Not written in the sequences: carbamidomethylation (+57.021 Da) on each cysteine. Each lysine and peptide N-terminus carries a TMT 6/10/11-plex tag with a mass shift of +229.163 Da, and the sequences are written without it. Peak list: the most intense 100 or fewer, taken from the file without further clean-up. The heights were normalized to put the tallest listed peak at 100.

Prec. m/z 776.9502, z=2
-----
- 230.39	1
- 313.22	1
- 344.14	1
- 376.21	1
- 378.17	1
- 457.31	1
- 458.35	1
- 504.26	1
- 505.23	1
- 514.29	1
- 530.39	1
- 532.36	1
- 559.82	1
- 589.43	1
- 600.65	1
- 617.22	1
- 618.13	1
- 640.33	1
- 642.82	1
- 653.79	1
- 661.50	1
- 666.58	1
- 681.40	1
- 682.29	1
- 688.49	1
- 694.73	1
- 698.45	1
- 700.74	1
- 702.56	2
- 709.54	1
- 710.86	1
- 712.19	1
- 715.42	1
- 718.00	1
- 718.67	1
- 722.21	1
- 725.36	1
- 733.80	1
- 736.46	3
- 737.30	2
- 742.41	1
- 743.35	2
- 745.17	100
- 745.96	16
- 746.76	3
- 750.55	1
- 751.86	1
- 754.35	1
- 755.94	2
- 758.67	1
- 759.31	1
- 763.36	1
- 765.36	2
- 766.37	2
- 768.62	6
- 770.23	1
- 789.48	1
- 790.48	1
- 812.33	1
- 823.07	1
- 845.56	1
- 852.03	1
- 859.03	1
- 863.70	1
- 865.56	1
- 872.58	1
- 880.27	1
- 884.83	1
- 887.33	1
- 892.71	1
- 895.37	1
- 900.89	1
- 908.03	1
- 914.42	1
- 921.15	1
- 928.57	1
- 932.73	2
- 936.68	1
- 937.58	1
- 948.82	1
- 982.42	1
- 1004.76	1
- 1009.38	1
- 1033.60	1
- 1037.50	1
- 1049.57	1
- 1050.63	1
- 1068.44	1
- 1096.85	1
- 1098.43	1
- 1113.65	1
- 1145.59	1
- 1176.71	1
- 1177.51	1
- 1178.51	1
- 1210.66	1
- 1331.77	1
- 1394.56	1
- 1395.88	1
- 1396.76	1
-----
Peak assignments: no ion series assigned
Leading candidate: NLGFQM[Oxidation]LQK [90%]
Error: +0.6 ppm
Bonds covered: 0 of 8
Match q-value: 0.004
Protein match: SURP and G-patch domain-containing protein 2 (SUGP2, Q8IX01)
Protein positions: 1013-1021
Observed mass: 1551.886 Da
Residues the ladder does not order: N1-K9

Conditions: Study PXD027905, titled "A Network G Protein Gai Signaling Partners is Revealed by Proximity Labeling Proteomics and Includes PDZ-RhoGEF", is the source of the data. This one is from Homo sapiens. The digestion used trypsin. For these measurements the instrument was Orbitrap Fusion and fragmentation was done by CID. The fragment scans are low resolution (about ±0.5 m/z).